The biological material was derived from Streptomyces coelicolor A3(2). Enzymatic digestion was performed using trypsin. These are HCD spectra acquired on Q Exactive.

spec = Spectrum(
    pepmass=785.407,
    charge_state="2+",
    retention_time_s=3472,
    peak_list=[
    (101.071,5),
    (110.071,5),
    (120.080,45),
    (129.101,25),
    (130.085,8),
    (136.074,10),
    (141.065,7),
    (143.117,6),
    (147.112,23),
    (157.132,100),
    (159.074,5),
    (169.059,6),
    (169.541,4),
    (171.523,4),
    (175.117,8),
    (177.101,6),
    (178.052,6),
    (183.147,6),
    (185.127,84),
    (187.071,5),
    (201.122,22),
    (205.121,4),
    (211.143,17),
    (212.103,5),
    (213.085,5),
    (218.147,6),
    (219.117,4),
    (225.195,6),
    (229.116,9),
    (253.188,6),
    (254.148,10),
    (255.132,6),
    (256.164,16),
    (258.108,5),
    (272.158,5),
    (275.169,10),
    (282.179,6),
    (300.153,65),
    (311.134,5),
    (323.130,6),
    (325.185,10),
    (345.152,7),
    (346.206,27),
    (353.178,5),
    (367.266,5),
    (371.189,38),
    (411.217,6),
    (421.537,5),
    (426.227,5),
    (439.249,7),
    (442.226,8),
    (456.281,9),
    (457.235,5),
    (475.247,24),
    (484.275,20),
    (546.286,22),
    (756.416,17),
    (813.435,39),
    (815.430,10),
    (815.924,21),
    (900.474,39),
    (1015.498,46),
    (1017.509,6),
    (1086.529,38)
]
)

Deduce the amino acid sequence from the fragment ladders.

With a charge of 2+, the precursor at m/z 785.407 amounts to 1568.799 Da as a neutral molecule.

y fragments, read from the C-terminus, starting with one water and one proton (19.018):
y1 147.112: +128.094 = K
y2 218.147: +71.035 = A
y3 275.169: +57.022 = G
y4 346.206: +71.037 = A
y5 475.247: +129.041 = E
y6 546.286: +71.039 = A
y8 756.416: +210.130 = possibly L/I + P (order not shown)
y9 813.435: +57.019 = G
y10 900.474: +87.039 = S
y11 1015.498: +115.024 = D
y12 1086.529: +71.031 = A
Going from the last y ion to the whole peptide (MH+): 483.28 = a gap that this step does not resolve

b ions, from the N-terminus, starting at a proton (1.007):
b2 185.127: +184.120 = possibly A + L/I (order not shown)
b3 256.164: +71.037 = A
b4 371.189: +115.025 = D
b5 484.275: +113.086 = L/I

The steps fix [gap 184.120]ADLADSG[gap 210.130]AEAGAK, where a mass stands for residues that they leave open. Any L could be I.

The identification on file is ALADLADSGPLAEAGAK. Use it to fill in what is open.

Gap 184.120 -> AL (184.121)
Gap 210.130 -> PL (210.137)
Its calculated mass is 1568.805 Da, and the precursor gives 1568.799.

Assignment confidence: 0.99
Identified fragments:
- a2, 157.132
- b2, 185.127
- int(LAD), 300.153
- y11, 1015.498
- y9, 813.435
- y10, 900.474
- y12, 1086.529
- b4, 371.189
- y4, 346.206
- y1-H2O, 129.101
- y5, 475.247
- y1, 147.112
- y6, 546.286
- y2-NH3, 201.122
- b5, 484.275
- int(PL), 211.143
- y8, 756.416
- b3, 256.164
- y3, 275.169
- a5, 456.281
- int(DL), 229.116
- y1-NH3, 130.085
- y10-NH3++, 442.226
- int(PL-CO), 183.147
- int(PLA), 282.179
- y2, 218.147
- int(PLAE), 411.217
- b4-H2O, 353.178
- int(AD), 187.071
- int(EAG), 258.108
- int(AD-CO), 159.074
- y5-H2O, 457.235